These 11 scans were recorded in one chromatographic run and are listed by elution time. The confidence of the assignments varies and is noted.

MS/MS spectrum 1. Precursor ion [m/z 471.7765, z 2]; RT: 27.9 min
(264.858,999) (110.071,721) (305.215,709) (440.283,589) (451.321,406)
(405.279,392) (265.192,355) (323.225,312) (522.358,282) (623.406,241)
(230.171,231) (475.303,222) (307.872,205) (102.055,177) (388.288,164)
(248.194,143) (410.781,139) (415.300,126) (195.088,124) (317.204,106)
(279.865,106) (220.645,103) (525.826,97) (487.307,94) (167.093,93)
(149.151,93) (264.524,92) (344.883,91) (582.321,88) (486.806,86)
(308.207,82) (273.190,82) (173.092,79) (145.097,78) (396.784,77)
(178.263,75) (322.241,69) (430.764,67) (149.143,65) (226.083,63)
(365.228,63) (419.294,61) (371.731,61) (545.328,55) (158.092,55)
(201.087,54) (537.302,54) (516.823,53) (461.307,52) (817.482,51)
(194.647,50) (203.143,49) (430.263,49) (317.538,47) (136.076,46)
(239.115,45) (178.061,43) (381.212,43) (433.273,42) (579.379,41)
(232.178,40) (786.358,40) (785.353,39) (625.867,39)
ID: no peptide assigned

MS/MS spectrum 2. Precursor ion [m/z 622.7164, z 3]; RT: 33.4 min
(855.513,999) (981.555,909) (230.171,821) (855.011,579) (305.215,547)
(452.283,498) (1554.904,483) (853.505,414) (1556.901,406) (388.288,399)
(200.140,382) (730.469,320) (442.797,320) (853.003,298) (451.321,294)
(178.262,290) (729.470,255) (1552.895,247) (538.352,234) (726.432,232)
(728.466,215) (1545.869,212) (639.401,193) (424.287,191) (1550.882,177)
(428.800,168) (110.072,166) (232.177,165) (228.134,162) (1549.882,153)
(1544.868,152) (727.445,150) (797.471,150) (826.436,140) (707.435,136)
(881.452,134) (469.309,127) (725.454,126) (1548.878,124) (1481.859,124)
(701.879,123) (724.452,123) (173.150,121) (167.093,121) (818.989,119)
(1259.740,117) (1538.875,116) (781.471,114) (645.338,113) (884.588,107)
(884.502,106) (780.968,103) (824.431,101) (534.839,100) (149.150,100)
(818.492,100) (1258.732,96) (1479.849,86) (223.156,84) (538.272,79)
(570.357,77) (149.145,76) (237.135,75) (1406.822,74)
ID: [+304.2071]-FK[+304.2071]SRNSSK[+304.2071] (prob. 0.35)
Fragment assignments:
- 451.321: y1
- 538.352: y2
- 452.283: b1
- 884.588: b2
- 442.797: b2^2
- 424.287: a1
- 305.215: cleaved tag

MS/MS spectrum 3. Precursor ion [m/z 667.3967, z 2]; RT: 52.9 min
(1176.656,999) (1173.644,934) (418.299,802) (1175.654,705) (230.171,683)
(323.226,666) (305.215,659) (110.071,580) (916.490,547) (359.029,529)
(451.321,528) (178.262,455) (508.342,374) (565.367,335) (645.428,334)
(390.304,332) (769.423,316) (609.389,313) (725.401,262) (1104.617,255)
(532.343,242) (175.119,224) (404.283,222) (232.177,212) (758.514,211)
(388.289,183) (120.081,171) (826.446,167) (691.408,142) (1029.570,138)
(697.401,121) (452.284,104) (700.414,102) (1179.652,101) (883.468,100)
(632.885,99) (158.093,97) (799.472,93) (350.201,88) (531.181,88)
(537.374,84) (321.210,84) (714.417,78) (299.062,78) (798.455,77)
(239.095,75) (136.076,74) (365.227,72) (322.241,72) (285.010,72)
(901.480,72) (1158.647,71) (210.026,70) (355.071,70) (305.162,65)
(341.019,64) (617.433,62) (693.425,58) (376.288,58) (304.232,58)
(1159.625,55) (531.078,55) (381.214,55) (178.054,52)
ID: unknown

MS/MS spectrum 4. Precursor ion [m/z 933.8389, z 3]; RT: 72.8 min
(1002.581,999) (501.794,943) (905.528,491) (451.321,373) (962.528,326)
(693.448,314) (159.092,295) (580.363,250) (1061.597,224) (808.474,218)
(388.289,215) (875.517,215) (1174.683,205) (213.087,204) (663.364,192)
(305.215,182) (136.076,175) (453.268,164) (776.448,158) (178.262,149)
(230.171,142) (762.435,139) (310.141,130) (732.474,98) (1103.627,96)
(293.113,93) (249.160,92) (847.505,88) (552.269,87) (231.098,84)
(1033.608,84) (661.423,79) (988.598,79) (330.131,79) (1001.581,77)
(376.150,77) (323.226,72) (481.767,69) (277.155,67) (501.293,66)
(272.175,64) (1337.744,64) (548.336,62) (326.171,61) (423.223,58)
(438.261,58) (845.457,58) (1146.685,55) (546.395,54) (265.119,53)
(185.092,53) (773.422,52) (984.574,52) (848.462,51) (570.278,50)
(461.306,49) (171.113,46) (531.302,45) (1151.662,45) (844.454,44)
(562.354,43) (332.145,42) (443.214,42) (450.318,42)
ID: no reliable match

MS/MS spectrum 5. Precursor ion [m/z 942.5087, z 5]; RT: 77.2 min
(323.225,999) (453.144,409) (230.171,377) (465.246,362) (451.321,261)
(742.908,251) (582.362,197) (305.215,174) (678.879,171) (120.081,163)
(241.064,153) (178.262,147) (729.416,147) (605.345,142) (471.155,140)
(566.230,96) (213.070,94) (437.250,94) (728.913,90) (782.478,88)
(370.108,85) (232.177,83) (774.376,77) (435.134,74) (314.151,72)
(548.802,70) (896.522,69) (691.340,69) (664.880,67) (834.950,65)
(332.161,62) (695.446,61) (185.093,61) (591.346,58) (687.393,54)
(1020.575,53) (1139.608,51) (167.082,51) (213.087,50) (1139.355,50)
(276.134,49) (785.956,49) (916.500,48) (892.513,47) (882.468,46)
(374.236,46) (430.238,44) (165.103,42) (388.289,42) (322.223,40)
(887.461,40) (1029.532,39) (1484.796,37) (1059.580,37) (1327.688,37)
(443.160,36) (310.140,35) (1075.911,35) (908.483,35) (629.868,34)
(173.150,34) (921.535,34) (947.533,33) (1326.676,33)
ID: no confident match

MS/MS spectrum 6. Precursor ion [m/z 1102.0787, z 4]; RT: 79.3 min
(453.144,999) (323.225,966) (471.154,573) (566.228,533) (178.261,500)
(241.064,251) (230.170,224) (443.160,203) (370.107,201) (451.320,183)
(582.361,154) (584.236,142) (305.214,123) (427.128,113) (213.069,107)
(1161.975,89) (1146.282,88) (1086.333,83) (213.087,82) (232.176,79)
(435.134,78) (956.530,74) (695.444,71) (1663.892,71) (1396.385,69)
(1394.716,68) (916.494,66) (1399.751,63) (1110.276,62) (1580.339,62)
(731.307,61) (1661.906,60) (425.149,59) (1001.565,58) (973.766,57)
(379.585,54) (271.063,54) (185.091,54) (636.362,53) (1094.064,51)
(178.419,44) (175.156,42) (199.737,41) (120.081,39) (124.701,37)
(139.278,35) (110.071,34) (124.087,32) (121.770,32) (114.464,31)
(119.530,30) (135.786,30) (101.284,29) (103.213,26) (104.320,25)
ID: no reliable match

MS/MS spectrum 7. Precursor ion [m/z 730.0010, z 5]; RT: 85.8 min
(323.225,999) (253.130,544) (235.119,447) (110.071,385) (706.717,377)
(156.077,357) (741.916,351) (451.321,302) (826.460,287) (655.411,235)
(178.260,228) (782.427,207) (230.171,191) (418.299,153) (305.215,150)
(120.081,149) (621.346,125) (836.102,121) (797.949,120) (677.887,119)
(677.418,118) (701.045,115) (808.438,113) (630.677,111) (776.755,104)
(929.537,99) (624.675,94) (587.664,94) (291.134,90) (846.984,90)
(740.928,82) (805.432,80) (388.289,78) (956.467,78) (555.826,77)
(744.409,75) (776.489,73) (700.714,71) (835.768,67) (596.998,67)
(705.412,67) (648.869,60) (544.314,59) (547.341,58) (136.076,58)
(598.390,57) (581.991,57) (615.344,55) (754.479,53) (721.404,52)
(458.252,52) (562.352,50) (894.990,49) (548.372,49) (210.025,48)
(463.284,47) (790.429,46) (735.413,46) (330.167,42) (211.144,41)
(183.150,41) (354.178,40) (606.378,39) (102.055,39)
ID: none found

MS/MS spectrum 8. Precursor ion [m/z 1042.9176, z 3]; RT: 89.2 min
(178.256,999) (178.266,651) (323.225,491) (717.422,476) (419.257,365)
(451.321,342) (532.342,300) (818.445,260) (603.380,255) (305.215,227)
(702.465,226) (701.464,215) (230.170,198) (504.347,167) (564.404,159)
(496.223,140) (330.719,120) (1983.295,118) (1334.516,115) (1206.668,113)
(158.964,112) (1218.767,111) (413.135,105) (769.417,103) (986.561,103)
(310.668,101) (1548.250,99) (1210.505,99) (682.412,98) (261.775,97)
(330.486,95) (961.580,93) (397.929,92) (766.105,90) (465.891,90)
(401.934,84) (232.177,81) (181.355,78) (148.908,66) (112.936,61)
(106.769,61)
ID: unknown

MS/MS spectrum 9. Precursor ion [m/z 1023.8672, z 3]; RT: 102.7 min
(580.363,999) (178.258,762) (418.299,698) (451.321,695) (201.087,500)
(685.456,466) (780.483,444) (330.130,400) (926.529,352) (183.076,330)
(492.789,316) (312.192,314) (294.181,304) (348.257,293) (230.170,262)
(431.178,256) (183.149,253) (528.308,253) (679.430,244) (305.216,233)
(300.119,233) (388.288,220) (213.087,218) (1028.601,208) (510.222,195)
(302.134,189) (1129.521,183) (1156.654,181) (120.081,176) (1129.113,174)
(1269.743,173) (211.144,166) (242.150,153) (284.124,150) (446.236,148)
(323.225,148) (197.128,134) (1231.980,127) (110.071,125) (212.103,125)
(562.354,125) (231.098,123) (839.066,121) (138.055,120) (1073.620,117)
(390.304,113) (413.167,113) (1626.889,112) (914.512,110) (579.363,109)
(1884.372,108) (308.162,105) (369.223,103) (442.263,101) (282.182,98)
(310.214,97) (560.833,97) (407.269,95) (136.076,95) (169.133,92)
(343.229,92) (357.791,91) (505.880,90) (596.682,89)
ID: [+42.0106]-SAETPITLNMDTQDLQIQTFTVEK[+304.2071] (prob. 0.90)
Precursor mass error: +8.1 ppm | Share of listed intensity explained: 42% | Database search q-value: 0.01 | Stretches of unproven order: S1-A2, P5-Q16, T19-F20
Fragment assignments:
- 451.321: y1
- 580.363: y2
- 679.430: y3
- 780.483: y4
- 1028.601: y6
- 1156.654: y7
- 1269.743: y8
- 201.087: b2
- 330.130: b3
- 431.178: b4
- 562.354: y2-18
- 183.076: b2-18
- 413.167: b4-18
- 510.222: b5-18
- 302.134: a3
- 294.181: int TPI-18
- 312.192: int TPI
- 120.081: imm F
- 305.216: cleaved tag

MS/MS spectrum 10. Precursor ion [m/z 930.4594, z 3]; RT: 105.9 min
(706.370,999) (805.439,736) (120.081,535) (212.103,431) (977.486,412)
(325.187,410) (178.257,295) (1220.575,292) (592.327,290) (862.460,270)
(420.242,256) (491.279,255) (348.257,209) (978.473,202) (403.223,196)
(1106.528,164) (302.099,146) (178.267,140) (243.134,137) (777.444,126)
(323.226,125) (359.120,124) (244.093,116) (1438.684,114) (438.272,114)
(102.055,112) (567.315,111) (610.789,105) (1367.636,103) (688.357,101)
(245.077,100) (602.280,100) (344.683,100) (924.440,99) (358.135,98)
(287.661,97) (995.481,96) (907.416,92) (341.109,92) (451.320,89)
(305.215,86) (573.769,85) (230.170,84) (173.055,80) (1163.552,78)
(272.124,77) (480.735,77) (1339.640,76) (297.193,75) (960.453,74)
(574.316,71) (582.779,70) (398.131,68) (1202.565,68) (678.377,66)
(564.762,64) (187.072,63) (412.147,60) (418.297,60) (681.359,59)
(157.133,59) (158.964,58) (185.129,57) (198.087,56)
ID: not identified

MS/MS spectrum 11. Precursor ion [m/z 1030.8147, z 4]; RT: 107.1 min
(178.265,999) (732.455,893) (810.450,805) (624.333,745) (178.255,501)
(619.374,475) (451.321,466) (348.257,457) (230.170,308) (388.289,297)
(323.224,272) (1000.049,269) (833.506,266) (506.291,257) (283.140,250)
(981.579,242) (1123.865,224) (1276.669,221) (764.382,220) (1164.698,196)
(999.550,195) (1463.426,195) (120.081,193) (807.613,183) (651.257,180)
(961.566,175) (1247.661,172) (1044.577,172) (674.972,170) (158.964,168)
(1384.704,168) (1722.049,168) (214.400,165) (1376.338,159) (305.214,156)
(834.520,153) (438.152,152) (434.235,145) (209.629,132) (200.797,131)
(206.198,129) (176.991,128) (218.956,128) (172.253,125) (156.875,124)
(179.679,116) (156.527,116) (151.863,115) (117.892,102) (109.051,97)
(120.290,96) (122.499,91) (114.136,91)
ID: [+304.2071]-SNLLTQDNGILTFSNLSPGQYYFK[+304.2071]PMMK[+304.2071] (prob. 0.90)
Precursor mass error: +7.3 ppm | Share of listed intensity explained: 35% | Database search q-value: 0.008 | Stretches of unproven order: S1-N2, D7-G9, I10-S17, P18-K24, P25-M27
Fragment assignments:
- 451.321: y1
- 810.450: y4
- 999.550: y11^2
- 506.291: b2
- 619.374: b3
- 732.455: b4
- 833.506: b5
- 961.566: b6
- 1247.661: b9
- 283.140: int PGQ
- 120.081: imm F
- 305.214: cleaved tag
- 1000.049: y11^2 isotope

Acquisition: The analysed material came from Mus musculus. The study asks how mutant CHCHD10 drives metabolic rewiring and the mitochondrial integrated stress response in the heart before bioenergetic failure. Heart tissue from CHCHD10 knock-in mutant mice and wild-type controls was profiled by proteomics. Sample details: material: heart. Digestion protease: trypsin. Instrument: Orbitrap Fusion Lumos; fragmentation: HCD.